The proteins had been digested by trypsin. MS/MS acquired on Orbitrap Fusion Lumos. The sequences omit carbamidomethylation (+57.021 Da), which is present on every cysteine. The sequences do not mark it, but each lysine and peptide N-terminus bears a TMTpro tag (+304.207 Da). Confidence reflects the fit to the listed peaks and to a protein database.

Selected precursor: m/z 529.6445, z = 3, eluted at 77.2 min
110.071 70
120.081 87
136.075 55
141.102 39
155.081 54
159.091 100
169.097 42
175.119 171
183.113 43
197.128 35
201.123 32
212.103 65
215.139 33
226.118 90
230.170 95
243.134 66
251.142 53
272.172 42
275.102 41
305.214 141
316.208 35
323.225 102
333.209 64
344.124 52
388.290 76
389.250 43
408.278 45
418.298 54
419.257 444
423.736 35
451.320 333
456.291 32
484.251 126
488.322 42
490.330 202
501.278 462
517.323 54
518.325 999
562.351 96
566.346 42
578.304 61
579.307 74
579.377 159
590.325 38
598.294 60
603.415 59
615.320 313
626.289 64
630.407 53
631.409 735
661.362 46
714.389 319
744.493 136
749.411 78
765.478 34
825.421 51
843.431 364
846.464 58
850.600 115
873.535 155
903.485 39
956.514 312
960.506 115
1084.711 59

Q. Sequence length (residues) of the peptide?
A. The peptide is 11 residues long.

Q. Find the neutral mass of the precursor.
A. 1585.912 Da, i.e. (m/z − 1.00728) × 3.

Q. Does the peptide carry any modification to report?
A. No, nothing to report.

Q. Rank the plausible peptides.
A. NVLIEVNPQTR [99%]

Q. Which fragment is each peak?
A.
- y1, 175.119
- y4, 501.278
- y4²⁺, 251.142
- y5, 615.320
- y6, 714.389
- y7, 843.431
- y8, 956.514
- b1, 419.257
- b2, 518.325
- b3, 631.409
- b4, 744.493
- b5, 873.535
- y4-NH3, 484.251
- y5-NH3, 598.294
- y7-H2O, 825.421
- a2, 490.330
- a3, 603.415
- internal NP, 212.103
- internal IE-CO, 215.139
- internal PQ, 226.118
- internal IE, 243.134
- cleaved tag, 305.214

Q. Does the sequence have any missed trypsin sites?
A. It has none.

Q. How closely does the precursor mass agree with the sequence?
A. Calculated m/z 529.6444 implies an error of +0.3 ppm.

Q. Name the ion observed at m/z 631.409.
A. m/z 631.409 is b3: the first 3 residues (NVL), charge 1+.